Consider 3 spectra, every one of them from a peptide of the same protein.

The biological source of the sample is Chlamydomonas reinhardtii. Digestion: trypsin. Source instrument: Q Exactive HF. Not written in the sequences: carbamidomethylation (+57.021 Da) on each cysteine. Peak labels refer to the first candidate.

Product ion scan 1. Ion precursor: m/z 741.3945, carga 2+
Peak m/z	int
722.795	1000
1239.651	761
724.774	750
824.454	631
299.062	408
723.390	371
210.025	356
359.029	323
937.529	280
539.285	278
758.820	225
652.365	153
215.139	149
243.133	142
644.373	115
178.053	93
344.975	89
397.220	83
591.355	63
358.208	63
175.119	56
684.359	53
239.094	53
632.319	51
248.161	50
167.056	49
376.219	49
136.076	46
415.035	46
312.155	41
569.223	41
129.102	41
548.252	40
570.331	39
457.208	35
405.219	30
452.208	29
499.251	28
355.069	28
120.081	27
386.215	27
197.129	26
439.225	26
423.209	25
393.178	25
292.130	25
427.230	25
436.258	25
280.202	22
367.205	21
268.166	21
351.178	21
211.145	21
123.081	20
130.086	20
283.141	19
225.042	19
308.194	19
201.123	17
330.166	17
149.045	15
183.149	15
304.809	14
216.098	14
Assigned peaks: 248.16 is y2+ +TK, 376.22 is y3+ +Q, 539.29 is y4+ +Y, 652.37 is y5+ +L, 723.39 is y6+ +A, 824.45 is y7+ +T, 937.53 is y8+ +L, 1239.65 is y12+, 243.13 is b2+ +LE, 330.17 is b3+ +S, 129.10 is y1-H2O+, 130.09 is y1-NH3+, 358.21 is y3-H2O+, 312.16 is b3-H2O+, 215.14 is a2+, 216.10 is int(SGA), 393.18 is int(YQT), 136.08 is immonium Y
Candidate: LESSGALTALYQTK
Confidence: 99%

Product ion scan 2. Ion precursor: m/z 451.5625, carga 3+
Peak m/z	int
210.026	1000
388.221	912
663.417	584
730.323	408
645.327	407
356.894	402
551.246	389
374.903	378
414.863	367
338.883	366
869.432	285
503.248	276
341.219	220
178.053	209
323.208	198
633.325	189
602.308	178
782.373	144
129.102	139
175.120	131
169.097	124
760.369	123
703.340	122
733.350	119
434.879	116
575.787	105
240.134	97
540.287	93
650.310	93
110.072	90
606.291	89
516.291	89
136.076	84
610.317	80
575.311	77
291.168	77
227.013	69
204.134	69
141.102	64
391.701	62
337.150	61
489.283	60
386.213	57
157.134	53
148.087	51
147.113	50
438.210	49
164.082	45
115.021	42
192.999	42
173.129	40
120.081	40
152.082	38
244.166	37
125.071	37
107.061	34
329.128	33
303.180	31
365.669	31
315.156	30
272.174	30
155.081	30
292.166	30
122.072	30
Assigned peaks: 147.11 is y1+ +K, 204.13 is y2+ +G, 291.17 is y3+ +S, 388.22 is y4+ +P, 503.25 is y5+ +D, 602.31 is y6+ +V, 292.17 is b2+ +KY, 551.25 is b5+ +SGD, 650.31 is b6+ +V, 129.10 is y1-H2O+, 733.35 is b7-H2O+, 136.08 is immonium Y
Candidate: KYSGDVTVDPSGK
Confidence: 99%

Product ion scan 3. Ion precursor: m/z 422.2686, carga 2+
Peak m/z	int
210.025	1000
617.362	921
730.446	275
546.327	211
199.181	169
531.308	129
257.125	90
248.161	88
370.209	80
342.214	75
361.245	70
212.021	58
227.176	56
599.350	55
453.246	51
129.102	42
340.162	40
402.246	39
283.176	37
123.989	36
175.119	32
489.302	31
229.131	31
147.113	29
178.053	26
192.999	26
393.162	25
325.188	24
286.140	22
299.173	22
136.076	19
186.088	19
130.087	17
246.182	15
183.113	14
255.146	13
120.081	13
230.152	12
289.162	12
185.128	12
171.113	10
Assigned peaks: 147.11 is y1+ +K, 248.16 is y2+ +T, 361.25 is y3+ +L, 489.30 is y5+ +GA, 546.33 is y6+ +G, 617.36 is y7+ +A, 730.45 is y8+ +L, 227.18 is b2+ +IL, 129.10 is y1-H2O+, 130.09 is y1-NH3+, 230.15 is y2-H2O+, 599.35 is y7-H2O+, 199.18 is a2+, 185.13 is int(LA), 186.09 is int(AGG), 257.13 is int(AGGA), 299.17 is int(LAGG)
Candidate: ILAGGALTK
Confidence: 99%

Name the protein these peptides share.
Uncharacterized protein (CHLRE_01g013700v5, A8HPF4).

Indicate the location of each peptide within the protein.
KYSGDVTVDPSGK (70-82), ILAGGALTK (225-233), LESSGALTALYQTK (236-249).

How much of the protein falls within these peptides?
Coverage = 36/280 residues = 13%.